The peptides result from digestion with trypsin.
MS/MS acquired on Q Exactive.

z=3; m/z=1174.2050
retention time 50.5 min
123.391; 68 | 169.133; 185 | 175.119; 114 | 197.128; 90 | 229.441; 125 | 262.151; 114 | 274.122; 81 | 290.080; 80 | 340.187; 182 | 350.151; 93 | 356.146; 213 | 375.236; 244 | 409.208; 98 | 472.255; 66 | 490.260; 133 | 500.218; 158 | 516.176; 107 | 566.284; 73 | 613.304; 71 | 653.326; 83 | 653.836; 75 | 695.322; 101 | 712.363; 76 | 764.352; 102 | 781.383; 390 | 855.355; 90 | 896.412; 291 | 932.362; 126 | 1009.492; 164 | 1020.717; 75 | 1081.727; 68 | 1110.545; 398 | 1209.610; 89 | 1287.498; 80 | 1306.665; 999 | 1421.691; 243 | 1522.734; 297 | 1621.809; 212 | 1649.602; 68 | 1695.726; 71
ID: WYTSYAC[+57.0215]PEEPLEC[+57.0215]IVTDPVTLDQYDLSR 99%
Mods: carbamidomethylation on C7 and carbamidomethylation on C14 | Precursor mass error: +2.3 ppm | Intensity explained: 88% | Bonds covered: 17 of 28 | Residues whose order the peaks leave open: W1-Y2, T3-C7, P8-E10, P11-I15
Matched peaks:
1306.665  y11
1110.545  y9
781.383  y6
1522.734  y13
896.412  y7
375.236  y3
1421.691  y12
356.146  int PEE
1621.809  y14
169.133  int PV-CO
340.187  int EPL
1009.492  y8
500.218  int PLEC[+57.0215]
490.260  y4
932.362  b7
175.119  y1
262.151  y2
516.176  int C[+57.0215]PEE
764.352  y6-NH3
695.322  int PEEPLE
350.151  b2
197.128  int PV
1209.610  y10
653.326  y5
274.122  int C[+57.0215]I
1287.498  b10
290.080  int EC[+57.0215]
653.836  y11++
566.284  int PEEPL
613.304  int PLEC[+57.0215]I
472.255  y4-H2O